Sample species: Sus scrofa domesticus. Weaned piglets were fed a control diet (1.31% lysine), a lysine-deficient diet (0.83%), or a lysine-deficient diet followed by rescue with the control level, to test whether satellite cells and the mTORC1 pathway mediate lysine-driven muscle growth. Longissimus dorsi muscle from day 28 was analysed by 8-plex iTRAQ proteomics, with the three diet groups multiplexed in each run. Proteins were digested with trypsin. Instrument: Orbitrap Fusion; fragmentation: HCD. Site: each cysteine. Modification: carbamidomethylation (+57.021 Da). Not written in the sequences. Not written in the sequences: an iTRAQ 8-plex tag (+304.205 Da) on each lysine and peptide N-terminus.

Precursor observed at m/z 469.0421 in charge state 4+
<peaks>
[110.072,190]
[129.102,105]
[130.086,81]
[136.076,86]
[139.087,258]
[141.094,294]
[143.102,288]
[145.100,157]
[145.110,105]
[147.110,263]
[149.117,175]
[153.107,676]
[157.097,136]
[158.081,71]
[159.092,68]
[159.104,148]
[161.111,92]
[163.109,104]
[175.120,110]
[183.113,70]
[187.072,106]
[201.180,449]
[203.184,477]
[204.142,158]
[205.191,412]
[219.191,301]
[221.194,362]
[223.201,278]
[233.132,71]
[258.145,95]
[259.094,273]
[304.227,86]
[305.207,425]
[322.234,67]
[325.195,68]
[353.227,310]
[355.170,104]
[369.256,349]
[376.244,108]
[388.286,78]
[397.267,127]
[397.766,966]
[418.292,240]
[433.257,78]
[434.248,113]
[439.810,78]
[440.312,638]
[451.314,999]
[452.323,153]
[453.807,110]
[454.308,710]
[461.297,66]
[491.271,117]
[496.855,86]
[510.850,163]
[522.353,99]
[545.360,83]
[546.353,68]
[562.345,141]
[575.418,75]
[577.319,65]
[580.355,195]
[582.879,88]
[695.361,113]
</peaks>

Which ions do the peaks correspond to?
451.314: y1+, 580.355: y2+, 369.256: b1++, 397.766: b2++, 454.308: b3++, 510.850: b4++, 582.879: b6++, 562.345: y2-H2O+, 545.360: b5-H2O++, 305.207: intact tag

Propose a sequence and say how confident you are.
KGLLSGEEK
Chance of being right: 0.99

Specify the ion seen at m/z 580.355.
The peak at m/z 580.355 is assigned to y2+, which represents the last 2 residues (EK), charge 1+.

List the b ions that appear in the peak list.
b1, b2, b3, b4 and b6.